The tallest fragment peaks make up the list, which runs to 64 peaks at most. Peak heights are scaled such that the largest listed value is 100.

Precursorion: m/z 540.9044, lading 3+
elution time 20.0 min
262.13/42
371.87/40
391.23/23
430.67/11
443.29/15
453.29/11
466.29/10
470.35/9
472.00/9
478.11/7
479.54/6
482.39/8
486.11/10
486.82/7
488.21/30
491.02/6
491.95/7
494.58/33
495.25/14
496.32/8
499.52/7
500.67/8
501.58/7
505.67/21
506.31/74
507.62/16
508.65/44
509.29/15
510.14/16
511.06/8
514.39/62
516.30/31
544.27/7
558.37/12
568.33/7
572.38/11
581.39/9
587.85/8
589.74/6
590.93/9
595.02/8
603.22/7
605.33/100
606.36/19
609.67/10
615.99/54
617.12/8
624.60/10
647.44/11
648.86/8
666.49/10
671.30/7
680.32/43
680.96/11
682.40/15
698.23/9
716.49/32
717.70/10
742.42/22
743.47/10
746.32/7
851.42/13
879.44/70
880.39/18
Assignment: [+57.0215]-NRDEGSYHVDESR
Confidence: 0.65
Could also be: NRD[+57.0215]EGSYHVDESR - 0.10
Precursor neutral mass: 1619.691 Da
What each peak is for the leading candidate: {"y5": 605.33, "y4": 506.31, "b7": 879.44, "b10²⁺": 615.99, "b8²⁺": 508.65, "b11²⁺": 680.32, "y2": 262.13, "y6²⁺": 371.87, "b6 or y12-H2O²⁺": 716.49, "y3": 391.23, "y6": 742.42, "y5+i": 606.36, "b7+i": 880.39, "b3": 443.29, "b9²⁺": 558.37, "y7²⁺": 453.29, "b4": 572.38, "y11²⁺": 647.44, "y6+i": 743.47, "a4": 544.27, "b11-H2O²⁺": 671.30, "y10²⁺": 589.74}

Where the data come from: Species in the dataset: Mus musculus and Rattus norvegicus. Experimental condition: material: brain membrane fraction; treatment: affinity purification with anti-RTN4R; method: Orbitrap Elite, CID top10. Proteins were subjected to digestion with trypsin. Fragments were measured at unit resolution, so match them within 0.5 m/z.